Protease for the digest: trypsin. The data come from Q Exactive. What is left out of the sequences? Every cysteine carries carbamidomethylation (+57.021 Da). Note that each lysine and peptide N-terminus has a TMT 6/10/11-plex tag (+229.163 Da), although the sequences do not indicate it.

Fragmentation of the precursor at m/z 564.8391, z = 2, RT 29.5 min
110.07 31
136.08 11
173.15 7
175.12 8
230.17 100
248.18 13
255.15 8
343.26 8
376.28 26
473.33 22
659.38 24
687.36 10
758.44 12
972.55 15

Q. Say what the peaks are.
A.
ion	m/z
y1+	175.12
tag ion	230.17
y2-NH3+	255.15
b1+	343.26
b4+	659.38
y6+	687.36
b5+	758.44

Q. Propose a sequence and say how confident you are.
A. LVGCVVPR (prob. 0.99)

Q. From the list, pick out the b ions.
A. b1, b4 and b5.

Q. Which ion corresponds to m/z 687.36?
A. For m/z 687.36, the assignment is y6+: the last 6 residues (GCVVPR), charge 1+.

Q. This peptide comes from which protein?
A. Regucalcin (rgn, Q6TLF6), residues 57 to 64.